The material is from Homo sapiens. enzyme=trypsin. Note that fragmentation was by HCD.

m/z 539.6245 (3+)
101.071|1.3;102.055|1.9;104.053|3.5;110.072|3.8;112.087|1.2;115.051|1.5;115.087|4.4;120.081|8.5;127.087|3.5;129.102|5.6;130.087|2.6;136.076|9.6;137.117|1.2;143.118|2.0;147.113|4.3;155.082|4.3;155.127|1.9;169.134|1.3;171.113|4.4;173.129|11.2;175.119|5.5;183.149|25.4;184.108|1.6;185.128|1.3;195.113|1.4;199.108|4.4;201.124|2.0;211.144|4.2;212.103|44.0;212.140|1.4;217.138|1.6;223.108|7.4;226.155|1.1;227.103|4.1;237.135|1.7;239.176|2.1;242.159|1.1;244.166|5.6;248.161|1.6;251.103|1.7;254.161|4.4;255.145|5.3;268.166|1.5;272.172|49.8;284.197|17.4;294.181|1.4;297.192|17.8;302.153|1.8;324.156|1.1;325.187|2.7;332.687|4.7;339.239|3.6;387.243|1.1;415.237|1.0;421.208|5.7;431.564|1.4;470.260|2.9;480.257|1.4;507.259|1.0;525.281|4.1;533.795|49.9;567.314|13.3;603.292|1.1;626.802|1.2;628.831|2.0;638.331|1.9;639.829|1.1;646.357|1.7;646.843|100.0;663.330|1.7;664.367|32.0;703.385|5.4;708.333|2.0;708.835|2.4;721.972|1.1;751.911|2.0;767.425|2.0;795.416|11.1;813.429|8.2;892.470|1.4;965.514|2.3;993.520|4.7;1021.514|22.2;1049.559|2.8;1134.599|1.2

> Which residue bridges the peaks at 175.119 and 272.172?
Subtraction gives 97.053, which matches the residue mass of proline (P) (97.053).

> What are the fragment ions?
m/z 175.119: y1
m/z 272.172: y2
m/z 603.292: y5
m/z 302.153: y5++
m/z 813.429: y7
m/z 533.795: y9++
m/z 646.843: y11++
m/z 703.385: y12++
m/z 751.911: y13++
m/z 115.051: b2
m/z 212.103: b3
m/z 325.187: b4
m/z 254.161: y2-H2O
m/z 255.145: y2-NH3
m/z 795.416: y7-H2O
m/z 1049.559: y9-NH3
m/z 525.281: y9-NH3++
m/z 638.331: y11-NH3++
m/z 184.108: a3
m/z 297.192: a4
m/z 127.087: int GP-CO
m/z 155.082: int GP
m/z 183.149: int PL-CO
m/z 199.108: int PE-CO
m/z 211.144: int PL
m/z 227.103: int PE
m/z 268.166: int GPL
m/z 324.156: int PEP
m/z 480.257: int PEPR
m/z 102.055: Imm-E
m/z 104.053: Imm-M
m/z 112.087: Imm-R-NH3

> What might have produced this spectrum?
GGPLPEPRPLMAEPR
Match probability: 0.99

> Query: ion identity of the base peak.
m/z 646.843 is y11++: the last 11 residues (PEPRPLMAEPR), charge 2+.

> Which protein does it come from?
Cleavage stimulation factor subunit 2 (CSTF2, P33240), residues 374 to 388.

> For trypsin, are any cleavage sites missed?
None present.